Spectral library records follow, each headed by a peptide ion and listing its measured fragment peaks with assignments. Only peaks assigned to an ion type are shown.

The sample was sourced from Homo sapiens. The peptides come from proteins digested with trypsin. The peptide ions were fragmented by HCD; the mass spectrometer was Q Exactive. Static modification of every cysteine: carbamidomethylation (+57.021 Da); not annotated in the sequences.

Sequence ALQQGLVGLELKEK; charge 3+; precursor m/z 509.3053
Mz = 101.07; intensity = 382; label = immonium Q
Mz = 102.06; intensity = 148; label = immonium E
Mz = 129.10; intensity = 794; label = y1-18
Mz = 130.07; intensity = 59; label = y2-17^2
Mz = 130.09; intensity = 179; label = y1-17
Mz = 147.11; intensity = 383; label = y1
Mz = 157.13; intensity = 1000; label = a2
Mz = 185.13; intensity = 232; label = b2
Mz = 258.15; intensity = 188; label = y2-18
Mz = 276.16; intensity = 141; label = y2
Mz = 300.16; intensity = 83; label = int. GLE
Mz = 404.25; intensity = 59; label = y3
Mz = 458.28; intensity = 168; label = y8^2
Mz = 517.33; intensity = 174; label = y4
Mz = 598.35; intensity = 55; label = y11-18^2
Mz = 598.85; intensity = 63; label = y11-17^2
Mz = 662.38; intensity = 66; label = y12-18^2
Mz = 662.88; intensity = 192; label = y12-17^2
Mz = 816.48; intensity = 525; label = y7
Mz = 1085.65; intensity = 71; label = y10
ID confidence: 99%

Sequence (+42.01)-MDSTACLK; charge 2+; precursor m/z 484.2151
Mz = 104.05; intensity = 642; label = immonium M
Mz = 129.10; intensity = 224; label = y1-18
Mz = 130.09; intensity = 67; label = y1-17
Mz = 133.04; intensity = 77; label = immonium C(cam)
Mz = 146.06; intensity = 1000; label = a1
Mz = 147.11; intensity = 149; label = y1
Mz = 174.06; intensity = 669; label = b1
Mz = 175.07; intensity = 93; label = int. DS-28
Mz = 185.06; intensity = 16; label = int. DS-18
Mz = 203.07; intensity = 46; label = int. DS
Mz = 232.08; intensity = 67; label = int. AC
Mz = 246.13; intensity = 64; label = int. CL-28
Mz = 260.20; intensity = 138; label = y2
Mz = 274.12; intensity = 22; label = int. CL
Mz = 286.10; intensity = 88; label = int. DST-18
Mz = 287.66; intensity = 23; label = y5-18^2
Mz = 289.08; intensity = 118; label = b2
Mz = 304.11; intensity = 15; label = int. DST
Mz = 333.12; intensity = 22; label = int. TAC
Mz = 358.11; intensity = 54; label = b3-18
Mz = 420.23; intensity = 168; label = y3
Mz = 459.15; intensity = 16; label = b4-18
Mz = 491.26; intensity = 201; label = y4
Mz = 592.31; intensity = 185; label = y5
Mz = 679.34; intensity = 208; label = y6
Mz = 776.35; intensity = 77; label = y7-18
Mz = 794.37; intensity = 409; label = y7
ID confidence: 99%

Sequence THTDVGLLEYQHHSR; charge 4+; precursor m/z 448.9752
Mz = 101.07; intensity = 210; label = immonium Q
Mz = 110.07; intensity = 1000; label = immonium H
Mz = 136.08; intensity = 534; label = immonium Y
Mz = 175.12; intensity = 346; label = y1
Mz = 215.14; intensity = 238; label = int. LE-28
Mz = 217.08; intensity = 69; label = int. TD
Mz = 221.10; intensity = 75; label = b2-18
Mz = 239.11; intensity = 537; label = b2
Mz = 243.13; intensity = 237; label = int. LE
Mz = 262.15; intensity = 437; label = y2
Mz = 268.64; intensity = 258; label = y4^2
Mz = 292.13; intensity = 68; label = int. YQ
Mz = 323.66; intensity = 108; label = y5-18^2
Mz = 399.21; intensity = 468; label = y3
Mz = 414.20; intensity = 408; label = y6^2
Mz = 429.19; intensity = 61; label = int. YQH
Mz = 437.18; intensity = 60; label = b4-18
Mz = 455.19; intensity = 458; label = b4
Mz = 469.72; intensity = 340; label = y7-18^2
Mz = 478.72; intensity = 106; label = y7^2
Mz = 526.26; intensity = 79; label = y8-18^2
Mz = 535.26; intensity = 383; label = y8^2
Mz = 536.27; intensity = 636; label = y4
Mz = 554.26; intensity = 61; label = b5
Mz = 593.27; intensity = 179; label = b6-18
Mz = 611.28; intensity = 436; label = b6
Mz = 664.32; intensity = 220; label = y5
Mz = 724.37; intensity = 84; label = b7
Mz = 827.39; intensity = 174; label = y6
ID confidence: 99%

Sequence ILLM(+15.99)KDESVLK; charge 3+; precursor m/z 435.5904
Mz = 102.06; intensity = 81; label = immonium E
Mz = 129.10; intensity = 652; label = y1-18
Mz = 130.09; intensity = 423; label = y1-17
Mz = 147.11; intensity = 585; label = y1
Mz = 199.18; intensity = 1000; label = a2
Mz = 227.17; intensity = 241; label = b2
Mz = 242.19; intensity = 83; label = y2-18
Mz = 260.20; intensity = 268; label = y2
Mz = 446.30; intensity = 47; label = y4
Mz = 451.25; intensity = 106; label = y8-64^2
Mz = 483.25; intensity = 320; label = y8^2
Mz = 507.79; intensity = 184; label = y9-64^2
Mz = 539.79; intensity = 219; label = y9^2
Mz = 575.34; intensity = 79; label = y5
Mz = 690.36; intensity = 201; label = y6
Mz = 818.46; intensity = 245; label = y7
Mz = 901.49; intensity = 146; label = y8-64
Mz = 965.50; intensity = 40; label = y8
ID confidence: 99%

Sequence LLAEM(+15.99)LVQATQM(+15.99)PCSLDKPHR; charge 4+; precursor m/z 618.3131
Mz = 101.07; intensity = 470; label = immonium Q
Mz = 110.07; intensity = 221; label = immonium H
Mz = 157.13; intensity = 96; label = int. LA-28
Mz = 175.12; intensity = 644; label = y1
Mz = 185.13; intensity = 99; label = int. LA
Mz = 199.18; intensity = 1000; label = a2
Mz = 200.10; intensity = 81; label = int. QA
Mz = 201.12; intensity = 197; label = int. SL
Mz = 227.17; intensity = 409; label = b2
Mz = 228.13; intensity = 109; label = int. VQ
Mz = 230.09; intensity = 75; label = int. PC-28
Mz = 230.12; intensity = 188; label = int. TQ
Mz = 258.09; intensity = 89; label = int. PC
Mz = 298.21; intensity = 84; label = b3
Mz = 348.12; intensity = 442; label = int. AEM(+15.99)
Mz = 360.20; intensity = 82; label = int. M(+15.99)LV
Mz = 409.23; intensity = 686; label = y3
Mz = 461.20; intensity = 395; label = int. LAEM(+15.99)
Mz = 537.33; intensity = 580; label = y4
Mz = 555.28; intensity = 591; label = y9^2
Mz = 573.23; intensity = 241; label = int. PCSLD
Mz = 574.29; intensity = 349; label = b5
Mz = 623.37; intensity = 93; label = b6-64
Mz = 628.80; intensity = 229; label = y10^2
Mz = 652.34; intensity = 113; label = y5
Mz = 659.38; intensity = 85; label = a6
Mz = 684.31; intensity = 247; label = y11-17^2
Mz = 687.37; intensity = 300; label = b6
Mz = 746.87; intensity = 129; label = y13-64^2
Mz = 778.87; intensity = 335; label = y13^2
Mz = 786.44; intensity = 88; label = b7
Mz = 810.89; intensity = 104; label = y14-64^2
Mz = 834.39; intensity = 250; label = y14-17^2
Mz = 842.90; intensity = 239; label = y14^2
Mz = 852.48; intensity = 116; label = y7
Mz = 883.42; intensity = 94; label = y15-18^2
Mz = 1109.56; intensity = 580; label = y9
ID confidence: 99%